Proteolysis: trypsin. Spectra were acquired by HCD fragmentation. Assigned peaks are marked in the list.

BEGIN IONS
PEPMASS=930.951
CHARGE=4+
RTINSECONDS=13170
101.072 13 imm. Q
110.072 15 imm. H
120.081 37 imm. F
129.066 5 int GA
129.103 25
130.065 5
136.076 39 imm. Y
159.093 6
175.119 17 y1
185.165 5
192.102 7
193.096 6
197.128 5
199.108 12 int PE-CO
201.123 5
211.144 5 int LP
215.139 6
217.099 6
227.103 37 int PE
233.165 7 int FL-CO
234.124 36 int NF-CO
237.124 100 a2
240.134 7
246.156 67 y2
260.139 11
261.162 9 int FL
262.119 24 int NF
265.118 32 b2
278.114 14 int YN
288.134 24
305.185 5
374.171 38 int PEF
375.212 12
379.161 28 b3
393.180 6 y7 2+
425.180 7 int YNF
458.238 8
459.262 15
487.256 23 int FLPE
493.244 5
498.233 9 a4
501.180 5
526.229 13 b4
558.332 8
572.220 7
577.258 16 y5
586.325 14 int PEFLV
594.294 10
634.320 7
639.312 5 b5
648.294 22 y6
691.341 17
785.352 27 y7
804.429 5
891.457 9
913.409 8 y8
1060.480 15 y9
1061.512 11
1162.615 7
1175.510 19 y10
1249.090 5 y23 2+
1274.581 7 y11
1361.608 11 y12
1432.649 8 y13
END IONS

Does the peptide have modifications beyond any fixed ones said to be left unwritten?
The answer is no.

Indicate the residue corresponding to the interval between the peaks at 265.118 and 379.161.
Measured gap 114.043 versus residue mass 114.043: a match to asparagine (N).

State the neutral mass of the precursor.
A neutral mass of 3719.775 Da follows from (m/z − 1.00728) × 4.

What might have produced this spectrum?
TYNFLPEFLVSTQKTYGADLASVDFQHASEDAR
Confidence: 99%

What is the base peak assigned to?
It is a2 at m/z 237.124: the first 2 residues (TY), charge 1+, minus CO.